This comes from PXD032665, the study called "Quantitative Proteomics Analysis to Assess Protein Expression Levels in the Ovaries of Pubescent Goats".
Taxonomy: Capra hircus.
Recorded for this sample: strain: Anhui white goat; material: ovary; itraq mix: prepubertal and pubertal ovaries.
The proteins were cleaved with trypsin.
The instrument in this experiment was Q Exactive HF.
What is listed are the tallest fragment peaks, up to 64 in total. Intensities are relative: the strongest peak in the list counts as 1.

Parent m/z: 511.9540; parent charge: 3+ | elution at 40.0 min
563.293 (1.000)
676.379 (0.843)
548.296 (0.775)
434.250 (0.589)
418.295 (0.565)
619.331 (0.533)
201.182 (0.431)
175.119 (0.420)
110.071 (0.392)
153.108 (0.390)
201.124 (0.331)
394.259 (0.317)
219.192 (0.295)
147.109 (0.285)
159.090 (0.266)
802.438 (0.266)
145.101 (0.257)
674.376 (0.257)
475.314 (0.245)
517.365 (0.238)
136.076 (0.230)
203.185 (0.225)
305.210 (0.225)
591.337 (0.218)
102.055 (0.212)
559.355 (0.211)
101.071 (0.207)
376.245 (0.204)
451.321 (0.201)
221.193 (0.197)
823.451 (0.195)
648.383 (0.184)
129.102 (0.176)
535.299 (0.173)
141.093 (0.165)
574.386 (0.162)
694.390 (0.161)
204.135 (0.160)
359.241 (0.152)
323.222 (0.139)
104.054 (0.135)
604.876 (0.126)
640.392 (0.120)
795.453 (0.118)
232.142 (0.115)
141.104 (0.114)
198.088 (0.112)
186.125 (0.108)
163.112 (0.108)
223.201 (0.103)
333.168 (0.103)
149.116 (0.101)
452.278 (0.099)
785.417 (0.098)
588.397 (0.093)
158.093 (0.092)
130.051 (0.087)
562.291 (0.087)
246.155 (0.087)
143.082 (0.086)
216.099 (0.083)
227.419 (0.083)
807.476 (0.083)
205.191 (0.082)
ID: [iTRAQ8plex]-ENALQDTVLAR - 0.99
PTMs: an iTRAQ 8-plex tag on the N-terminus; Molecular formula: C58[13C]7H112N19[15N]O22; Calculated monoisotopic mass: 1532.8465 Da; Precursor mass error: -4.1 ppm; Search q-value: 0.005
Peak annotations:
563.293 (1.000) none
676.379 (0.843) none
548.296 (0.775) b2
434.250 (0.589) b1
418.295 (0.565) none
619.331 (0.533) b3
201.182 (0.431) none
175.119 (0.420) y1
110.071 (0.392) none
153.108 (0.390) none
201.124 (0.331) none
394.259 (0.317) none
219.192 (0.295) none
147.109 (0.285) none
159.090 (0.266) none
802.438 (0.266) y7
145.101 (0.257) none
674.376 (0.257) y6
475.314 (0.245) none
517.365 (0.238) none
136.076 (0.230) none
203.185 (0.225) none
305.210 (0.225) tag ion
591.337 (0.218) a3
102.055 (0.212) immonium E
559.355 (0.211) y5
101.071 (0.207) immonium Q
376.245 (0.204) none
451.321 (0.201) none
221.193 (0.197) none
823.451 (0.195) none
648.383 (0.184) none
129.102 (0.176) none
535.299 (0.173) none
141.093 (0.165) none
574.386 (0.162) none
694.390 (0.161) none
204.135 (0.160) none
359.241 (0.152) y3
323.222 (0.139) none
104.054 (0.135) none
604.876 (0.126) none
640.392 (0.120) none
795.453 (0.118) none
232.142 (0.115) none
141.104 (0.114) none
198.088 (0.112) none
186.125 (0.108) none
163.112 (0.108) none
223.201 (0.103) none
333.168 (0.103) none
149.116 (0.101) none
452.278 (0.099) none
785.417 (0.098) y7-NH3
588.397 (0.093) none
158.093 (0.092) y1-NH3
130.051 (0.087) none
562.291 (0.087) none
246.155 (0.087) y2
143.082 (0.086) none
216.099 (0.083) none
227.419 (0.083) none
807.476 (0.083) none
205.191 (0.082) none